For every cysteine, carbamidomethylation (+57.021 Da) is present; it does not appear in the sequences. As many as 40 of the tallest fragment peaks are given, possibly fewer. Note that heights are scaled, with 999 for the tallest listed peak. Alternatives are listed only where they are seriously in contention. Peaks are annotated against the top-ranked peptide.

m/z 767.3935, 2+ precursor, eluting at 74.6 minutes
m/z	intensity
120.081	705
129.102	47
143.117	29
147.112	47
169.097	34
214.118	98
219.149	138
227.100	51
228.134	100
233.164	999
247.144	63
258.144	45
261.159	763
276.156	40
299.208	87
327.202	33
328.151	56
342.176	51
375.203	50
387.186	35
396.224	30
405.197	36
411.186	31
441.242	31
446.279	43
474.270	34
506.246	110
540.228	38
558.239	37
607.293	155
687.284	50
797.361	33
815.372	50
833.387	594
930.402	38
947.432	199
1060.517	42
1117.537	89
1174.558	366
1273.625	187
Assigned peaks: 147.11 is y1 | 276.16 is y2 | 405.20 is y3 | 506.25 is y4 | 607.29 is y5 | 833.39 is y7 | 947.43 is y8 | 1060.52 is y9 | 1117.54 is y10 | 1174.56 is y11 | 1273.63 is y12 | 261.16 is b2 | 474.27 is b5 | 129.10 is y1-H2O | 258.14 is y2-H2O | 387.19 is y3-H2O | 815.37 is y7-H2O | 930.40 is y8-NH3 | 233.16 is a2 | 446.28 is a5 | 214.12 is VGG internal | 219.15 is FV-CO internal | 228.13 is LN internal | 247.14 is FV internal | 327.20 is VGGL internal | 328.15 is PET internal | 342.18 is GGLN internal | 558.24 is PETTE internal | 687.28 is PETTEE internal | 120.08 is imm. F
Ranking: {"IFVGGLNPETTEEK": "very strong, 99%"}
PTMs: none
Calculated monoisotopic mass: 1532.7722 Da
Cleavages seen: 11 of 13
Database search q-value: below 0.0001
Observed mass: 1532.772 Da
Order taken from the database: I1-F2, P8-E9

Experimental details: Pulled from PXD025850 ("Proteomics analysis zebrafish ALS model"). The sample was obtained from Danio rerio. Experimental condition: material: whole larvae; time: 6 days post fertilization. Enzyme used for proteolysis: trypsin. Instrument used: Q Exactive.